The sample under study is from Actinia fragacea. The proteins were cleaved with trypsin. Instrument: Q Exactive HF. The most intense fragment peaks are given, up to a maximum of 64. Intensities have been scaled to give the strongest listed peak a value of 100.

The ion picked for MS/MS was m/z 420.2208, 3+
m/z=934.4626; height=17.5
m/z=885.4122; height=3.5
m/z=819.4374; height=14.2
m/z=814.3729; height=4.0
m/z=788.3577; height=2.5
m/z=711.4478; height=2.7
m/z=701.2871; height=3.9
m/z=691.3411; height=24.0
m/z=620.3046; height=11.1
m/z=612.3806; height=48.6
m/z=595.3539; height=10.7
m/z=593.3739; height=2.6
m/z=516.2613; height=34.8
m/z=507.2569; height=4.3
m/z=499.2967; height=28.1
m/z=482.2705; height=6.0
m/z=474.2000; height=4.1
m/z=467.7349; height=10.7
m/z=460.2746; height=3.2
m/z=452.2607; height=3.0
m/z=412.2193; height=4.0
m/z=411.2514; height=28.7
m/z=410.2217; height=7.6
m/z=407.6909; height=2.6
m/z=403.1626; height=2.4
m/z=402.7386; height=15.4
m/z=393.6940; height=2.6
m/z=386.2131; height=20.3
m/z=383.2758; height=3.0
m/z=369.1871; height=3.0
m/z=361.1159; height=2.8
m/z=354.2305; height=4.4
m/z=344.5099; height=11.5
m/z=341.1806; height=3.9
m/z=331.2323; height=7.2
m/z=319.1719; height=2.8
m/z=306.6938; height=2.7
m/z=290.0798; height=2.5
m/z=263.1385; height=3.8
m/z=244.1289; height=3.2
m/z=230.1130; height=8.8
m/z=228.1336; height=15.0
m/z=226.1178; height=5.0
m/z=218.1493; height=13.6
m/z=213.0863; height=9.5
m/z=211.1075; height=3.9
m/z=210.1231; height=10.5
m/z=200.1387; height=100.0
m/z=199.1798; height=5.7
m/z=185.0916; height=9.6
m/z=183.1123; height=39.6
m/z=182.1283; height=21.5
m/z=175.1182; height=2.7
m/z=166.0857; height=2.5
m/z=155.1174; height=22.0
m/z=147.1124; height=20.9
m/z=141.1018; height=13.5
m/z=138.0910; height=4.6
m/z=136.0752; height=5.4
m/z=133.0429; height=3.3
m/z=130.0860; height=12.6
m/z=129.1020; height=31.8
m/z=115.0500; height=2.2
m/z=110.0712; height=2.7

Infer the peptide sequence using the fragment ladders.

Precursor: m/z 420.2208; charge: 3+; neutral mass: 1257.641 Da.

y ions read from the C-terminal end; the starting point is water plus a proton (19.018):
y1 147.1124: +128.0946 = K
y2 218.1493: +71.0369 = A
y3 331.2323: +113.0830 = L/I
y4 460.2746: +129.0423 = E
y5 620.3046: +160.0300 = C(+57.02)
y6 691.3411: +71.0365 = A
y7 819.4374: +128.0963 = K
y8 934.4626: +115.0252 = D
Mass difference, last y ion to MH+: 324.19 = an unread stretch

Result: [324.19 Da]DKAC(+57.02)ELAK, incomplete where a mass is shown. Leu and Ile weigh the same, so both are written L.

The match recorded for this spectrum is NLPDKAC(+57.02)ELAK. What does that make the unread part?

- NLP: calculated 324.180, observed 324.19
Peptide mass: 1257.639 Da (calculated).

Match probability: 99%
Peak labels:
ion	m/z
y1-18	129.10
y1-17	130.09
imm. C(cam)	133.04
y1	147.11
int. PD-28	185.09
a2	200.14
b2-18	210.12
b2-17	211.11
int. PD	213.09
y2	218.15
b2	228.13
int. DK	244.13
int. C(+57.02)E	290.08
y3	331.23
int. PDK	341.18
y9^3	344.51
int. AC(+57.02)E	361.12
int. C(+57.02)EL	403.16
y7^2	410.22
int. PDKA	412.22
y4	460.27
y8^2	467.73
int. AC(+57.02)EL	474.20
y9-18^2	507.26
y9^2	516.26
y5	620.30
y6	691.34
int. PDKAC(+57.02)E	701.29
y7	819.44
y8	934.46